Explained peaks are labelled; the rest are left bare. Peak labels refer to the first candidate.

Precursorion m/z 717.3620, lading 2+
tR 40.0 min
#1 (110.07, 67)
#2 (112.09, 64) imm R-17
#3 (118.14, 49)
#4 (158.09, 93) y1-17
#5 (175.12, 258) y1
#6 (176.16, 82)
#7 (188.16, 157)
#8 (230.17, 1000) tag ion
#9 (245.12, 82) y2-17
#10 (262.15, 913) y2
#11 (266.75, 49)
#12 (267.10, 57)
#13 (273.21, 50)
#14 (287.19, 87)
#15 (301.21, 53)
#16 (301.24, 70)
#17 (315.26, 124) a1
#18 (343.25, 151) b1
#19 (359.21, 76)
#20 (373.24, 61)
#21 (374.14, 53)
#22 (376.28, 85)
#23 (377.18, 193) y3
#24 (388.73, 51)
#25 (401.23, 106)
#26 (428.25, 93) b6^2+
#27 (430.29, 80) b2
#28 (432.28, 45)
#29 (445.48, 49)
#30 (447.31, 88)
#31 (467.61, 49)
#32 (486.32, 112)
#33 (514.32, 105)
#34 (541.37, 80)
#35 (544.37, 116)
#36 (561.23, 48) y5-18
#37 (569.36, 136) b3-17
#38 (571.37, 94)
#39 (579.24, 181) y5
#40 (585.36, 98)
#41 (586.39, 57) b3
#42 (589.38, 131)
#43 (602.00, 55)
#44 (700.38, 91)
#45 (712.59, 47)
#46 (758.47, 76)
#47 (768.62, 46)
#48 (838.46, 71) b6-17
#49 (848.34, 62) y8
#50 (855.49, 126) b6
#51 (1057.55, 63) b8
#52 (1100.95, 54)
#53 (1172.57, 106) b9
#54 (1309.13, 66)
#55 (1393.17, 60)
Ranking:
1. [+229.1629]-ISRPGDSDDSR 0.99
Calculated monoisotopic mass: 1432.7109 Da; Precursor error: -1.0 ppm; Share of listed intensity explained: 60%; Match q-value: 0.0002; Organism: Homo sapiens

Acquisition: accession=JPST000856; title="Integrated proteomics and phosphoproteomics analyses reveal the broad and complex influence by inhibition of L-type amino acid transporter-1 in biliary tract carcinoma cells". The sample was taken from Homo sapiens. Experimental condition: strain: KKU-100; material: biliary tract cancer cells; extract: whole proteome. The proteins had been digested by trypsin. For these measurements the instrument was Q Exactive.